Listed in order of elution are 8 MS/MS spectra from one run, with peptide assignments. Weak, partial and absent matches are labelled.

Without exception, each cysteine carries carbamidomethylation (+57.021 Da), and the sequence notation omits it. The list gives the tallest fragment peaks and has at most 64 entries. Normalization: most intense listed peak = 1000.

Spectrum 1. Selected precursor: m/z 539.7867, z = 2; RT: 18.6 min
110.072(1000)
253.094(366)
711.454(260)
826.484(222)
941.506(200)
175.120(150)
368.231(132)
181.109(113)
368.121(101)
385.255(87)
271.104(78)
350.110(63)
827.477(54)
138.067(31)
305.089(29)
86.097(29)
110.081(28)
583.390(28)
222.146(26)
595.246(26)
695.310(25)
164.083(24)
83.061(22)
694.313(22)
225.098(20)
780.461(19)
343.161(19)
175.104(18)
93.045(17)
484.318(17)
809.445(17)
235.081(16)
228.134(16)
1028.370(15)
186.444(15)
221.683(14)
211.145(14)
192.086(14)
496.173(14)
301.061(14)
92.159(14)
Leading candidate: HDN[+0.9840]GAVVPLR, probability 99%
PTMs: deamidation on N3; Chemical formula: C46H75N15O15; Calculated mass: 1077.5567 Da; Mass error: +2.0 ppm; Taxon: Sordaria macrospora
Fragment annotation: Imm-L/I = 86.097, Imm-H = 110.072, y1+ = 175.120, internal PL = 211.145, a2+ = 225.098, internal GAV = 228.134, b2-H2O+ = 235.081, b2+ = 253.094, internal N[+0.9840]GAV = 343.161, b3-H2O+ = 350.110, b3+ = 368.121, y3-NH3+ = 368.231, y3+ = 385.255, y4+ = 484.318, b5+ = 496.173, y5+ = 583.390, b6+ = 595.246, b7+ = 694.313, y7+ = 711.454, y8-NH3+ = 809.445, y8+ = 826.484, y9+ = 941.506

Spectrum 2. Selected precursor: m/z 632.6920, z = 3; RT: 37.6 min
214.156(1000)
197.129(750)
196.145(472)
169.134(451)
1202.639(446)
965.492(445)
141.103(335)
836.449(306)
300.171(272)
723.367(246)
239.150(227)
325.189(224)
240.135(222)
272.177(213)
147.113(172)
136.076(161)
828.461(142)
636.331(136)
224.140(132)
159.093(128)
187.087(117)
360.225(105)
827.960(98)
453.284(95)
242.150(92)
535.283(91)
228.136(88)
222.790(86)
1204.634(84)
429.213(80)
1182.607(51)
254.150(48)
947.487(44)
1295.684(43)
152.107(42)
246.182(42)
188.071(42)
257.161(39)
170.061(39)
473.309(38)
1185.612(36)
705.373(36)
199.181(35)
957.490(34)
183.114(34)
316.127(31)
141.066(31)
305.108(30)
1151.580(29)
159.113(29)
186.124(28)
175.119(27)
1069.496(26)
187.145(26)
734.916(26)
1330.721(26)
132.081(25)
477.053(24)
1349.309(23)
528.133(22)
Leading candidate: QIPVQKPGPDEVLINVK plus a sodium ion in place of a proton (+21.982 Da), site not determined, probability 40%
Fragment annotation: y1+ = 147.113, a2+ = 214.156, b2-H2O+ = 224.140, b2+ = 242.150, y2+ = 246.182, internal PVQ = 325.189, y3+ = 360.225, internal PVQK = 453.284, y4+ = 473.309, y15++ = 827.960, y15++ M+1 = 828.461, y11-NH3+ = 1185.612, y11+ = 1202.639

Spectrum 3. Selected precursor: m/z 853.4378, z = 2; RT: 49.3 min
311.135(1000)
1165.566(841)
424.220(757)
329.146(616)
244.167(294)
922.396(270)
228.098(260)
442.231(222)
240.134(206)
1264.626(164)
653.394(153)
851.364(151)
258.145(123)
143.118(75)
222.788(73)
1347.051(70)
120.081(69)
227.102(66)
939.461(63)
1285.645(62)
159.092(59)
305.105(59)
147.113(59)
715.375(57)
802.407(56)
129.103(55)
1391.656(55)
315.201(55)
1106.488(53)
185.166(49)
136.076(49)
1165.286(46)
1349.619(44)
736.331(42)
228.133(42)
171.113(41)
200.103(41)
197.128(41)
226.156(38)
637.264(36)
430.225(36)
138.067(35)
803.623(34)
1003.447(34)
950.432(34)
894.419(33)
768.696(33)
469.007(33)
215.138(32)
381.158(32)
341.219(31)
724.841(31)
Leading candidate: [+27.9949]-AGATLVPEHSWVDAPK, probability 90%
PTMs: formylation on the N-terminus; Chemical formula: C77H116N20O24; Calculated mass: 1704.8471 Da; Mass error: +8.2 ppm; Taxon: Sordaria macrospora
Fragment annotation: y1-H2O+ = 129.103, y1+ = 147.113, Imm-W = 159.092, internal VP = 197.128, a3+ = 200.103, internal TL = 215.138, y2-H2O+ = 226.156, internal PE = 227.102, b3+ = 228.098, y2+ = 244.167, b4-H2O+ = 311.135, y3+ = 315.201, b4+ = 329.146, b5-H2O+ = 424.220, y4+ = 430.225, b5+ = 442.231, y6+ = 715.375, y7+ = 802.407, y8+ = 939.461, y10+ = 1165.566, y11+ = 1264.626, b13+ = 1391.656

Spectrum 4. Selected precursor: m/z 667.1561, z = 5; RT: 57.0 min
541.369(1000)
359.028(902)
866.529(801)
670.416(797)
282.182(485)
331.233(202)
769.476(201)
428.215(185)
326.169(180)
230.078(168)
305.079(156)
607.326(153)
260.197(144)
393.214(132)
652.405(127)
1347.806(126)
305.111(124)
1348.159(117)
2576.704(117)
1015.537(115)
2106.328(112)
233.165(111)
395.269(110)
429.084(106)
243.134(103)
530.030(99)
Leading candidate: VVNDLGGHLELADLQHHLETGSEPVEPIALK at M+1, probability 60%
Fragment annotation: internal ND = 230.078, internal LE = 243.134, y2+ = 260.197, internal PIA = 282.182, internal EPV = 326.169, y3+ = 331.233, b4+ = 428.215, y5+ = 541.369, y6-H2O+ = 652.405, y6+ = 670.416, y7+ = 769.476, y8+ = 866.529

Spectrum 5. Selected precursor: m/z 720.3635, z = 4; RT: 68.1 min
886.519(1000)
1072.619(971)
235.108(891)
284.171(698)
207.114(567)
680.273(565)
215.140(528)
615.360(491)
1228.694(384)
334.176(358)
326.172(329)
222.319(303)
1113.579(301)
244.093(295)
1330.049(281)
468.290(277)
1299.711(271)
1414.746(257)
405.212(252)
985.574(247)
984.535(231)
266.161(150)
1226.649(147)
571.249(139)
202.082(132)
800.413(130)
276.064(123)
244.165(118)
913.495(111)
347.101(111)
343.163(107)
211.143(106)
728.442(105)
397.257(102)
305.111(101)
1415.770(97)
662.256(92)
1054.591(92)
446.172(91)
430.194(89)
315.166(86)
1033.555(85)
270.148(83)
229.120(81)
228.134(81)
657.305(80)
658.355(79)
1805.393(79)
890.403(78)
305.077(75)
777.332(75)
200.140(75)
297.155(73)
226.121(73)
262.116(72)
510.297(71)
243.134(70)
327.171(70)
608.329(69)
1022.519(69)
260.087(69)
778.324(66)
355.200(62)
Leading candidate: YAVACDPIDGSSNLDAGVSVGTIFAIHK at M+1, probability 95%
PTMs: only the fixed ones; Chemical formula: C126H197N33O42S; Calculated mass: 2876.4015 Da; Taxon: Sordaria macrospora
Fragment annotation: internal NL-CO = 200.140, internal SN = 202.082, a2+ = 207.114, internal PI = 211.143, internal TI = 215.140, internal NL = 228.134, internal ID = 229.120, b2+ = 235.108, internal DAG = 244.093, internal DGS = 260.087, y2-H2O+ = 266.161, internal CD = 276.064, y2+ = 284.171, internal SNL-H2O = 297.155, internal SNL = 315.166, internal DPI = 326.172, b3+ = 334.176, internal NLD = 343.163, internal ACD = 347.101, y3+ = 397.257, b4+ = 405.212, internal SNLD = 430.194, internal VACD = 446.172, y4+ = 468.290, y5+ = 615.360, b6-H2O+ = 662.256, b6+ = 680.273, y6+ = 728.442, b7+ = 777.332, y8+ = 886.519, b8+ = 890.403, y9+ = 985.574, y10-H2O+ = 1054.591, y10+ = 1072.619, y12+ = 1228.694, y14+ = 1414.746

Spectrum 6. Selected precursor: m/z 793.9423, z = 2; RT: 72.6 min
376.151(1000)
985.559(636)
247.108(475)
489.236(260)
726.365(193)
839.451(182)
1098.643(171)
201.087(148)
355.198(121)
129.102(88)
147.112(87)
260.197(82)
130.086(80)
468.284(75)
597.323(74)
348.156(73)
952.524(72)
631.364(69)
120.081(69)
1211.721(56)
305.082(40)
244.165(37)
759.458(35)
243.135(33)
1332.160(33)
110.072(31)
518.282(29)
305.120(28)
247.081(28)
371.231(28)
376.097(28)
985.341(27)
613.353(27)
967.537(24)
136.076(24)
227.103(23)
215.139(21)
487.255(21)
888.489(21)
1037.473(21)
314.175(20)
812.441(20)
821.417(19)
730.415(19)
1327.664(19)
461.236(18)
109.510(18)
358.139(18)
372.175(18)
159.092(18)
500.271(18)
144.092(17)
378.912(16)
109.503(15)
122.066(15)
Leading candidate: [+27.9949]-FAELLPEKIEEIK, probability 90%
PTMs: formylation on the N-terminus; Chemical formula: C74H119N15O23; Calculated mass: 1585.8603 Da; Mass error: +6.1 ppm; Taxon: Sordaria macrospora
Fragment annotation: Imm-F = 120.081, y1-H2O+ = 129.102, y1-NH3+ = 130.086, y1+ = 147.112, internal AE = 201.087, internal EL-CO = 215.139, internal PE = 227.103, internal EL = 243.135, b2+ = 247.108, y2+ = 260.197, a3+ = 348.156, internal PEK = 355.198, b3-H2O+ = 358.139, y3-H2O+ = 371.231, internal IEE = 372.175, b3+ = 376.151, a4+ = 461.236, internal LPEK = 468.284, b4+ = 489.236, y4-H2O+ = 500.271, y4+ = 518.282, internal PEKIE = 597.323, y5-H2O+ = 613.353, y5+ = 631.364, internal PEKIEE = 726.365, y6+ = 759.458, y7+ = 888.489, y8-H2O+ = 967.537, y8+ = 985.559, y9+ = 1098.643, y10+ = 1211.721, b11+ = 1327.664

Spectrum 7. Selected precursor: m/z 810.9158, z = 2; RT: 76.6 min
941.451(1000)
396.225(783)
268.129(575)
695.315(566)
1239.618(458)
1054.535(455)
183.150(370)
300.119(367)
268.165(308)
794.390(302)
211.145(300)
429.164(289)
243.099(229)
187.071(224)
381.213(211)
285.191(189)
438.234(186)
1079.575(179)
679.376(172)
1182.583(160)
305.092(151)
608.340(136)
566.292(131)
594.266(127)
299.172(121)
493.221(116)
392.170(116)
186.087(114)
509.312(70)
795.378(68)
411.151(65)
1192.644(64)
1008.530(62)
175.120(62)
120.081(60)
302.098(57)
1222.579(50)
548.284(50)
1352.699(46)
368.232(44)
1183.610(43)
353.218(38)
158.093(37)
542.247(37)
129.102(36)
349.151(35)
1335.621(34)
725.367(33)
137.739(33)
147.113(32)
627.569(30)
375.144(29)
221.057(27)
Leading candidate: [+27.9949]-VDGEIASDVVYNAIK, probability 85%
PTMs: formylation on the N-terminus; Chemical formula: C71H113N17O26; Calculated mass: 1619.8043 Da; Mass error: +7.9 ppm; Taxon: Sordaria macrospora
Fragment annotation: y1-H2O+ = 129.102, y1+ = 147.113, b2+ = 243.099, b3+ = 300.119, b4-H2O+ = 411.151, b4+ = 429.164, b5+ = 542.247, y5+ = 608.340, y9+ = 1008.530, y10+ = 1079.575, y11+ = 1192.644

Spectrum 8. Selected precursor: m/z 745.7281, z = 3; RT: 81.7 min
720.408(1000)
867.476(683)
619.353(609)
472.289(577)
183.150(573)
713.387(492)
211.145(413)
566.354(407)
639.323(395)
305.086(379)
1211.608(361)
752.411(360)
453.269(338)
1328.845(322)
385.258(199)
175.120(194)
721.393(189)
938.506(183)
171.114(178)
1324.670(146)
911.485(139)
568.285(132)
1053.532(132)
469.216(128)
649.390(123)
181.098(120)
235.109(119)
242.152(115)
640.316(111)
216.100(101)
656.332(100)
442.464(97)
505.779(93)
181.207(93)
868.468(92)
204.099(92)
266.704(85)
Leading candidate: PLLELM[+15.9949]PTLGTDAFTFSPIR, probability 99%
PTMs: oxidation on M6; Chemical formula: C103H163N23O30S; Calculated mass: 2234.1657 Da; Mass error: -1.4 ppm; Taxon: Sordaria macrospora
Fragment annotation: internal LG = 171.114, y1+ = 175.120, a2+ = 183.150, b2+ = 211.145, internal FS = 235.109, y3+ = 385.258, b4+ = 453.269, y4+ = 472.289, b5+ = 566.354, y5+ = 619.353, b6-CH4SO+ = 649.390, b6+ = 713.387, y6+ = 720.408, y7+ = 867.476, b8+ = 911.485, y8+ = 938.506, y9+ = 1053.532, y11+ = 1211.608, y12+ = 1324.670

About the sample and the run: Material from Sordaria macrospora was analysed. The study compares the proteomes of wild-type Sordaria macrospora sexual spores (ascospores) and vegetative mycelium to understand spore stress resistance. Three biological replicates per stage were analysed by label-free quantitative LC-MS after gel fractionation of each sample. The sample: genotype: wild type; medium: SWG medium. Peptides were generated by digestion with trypsin. Acquired on Q Exactive HF with HCD.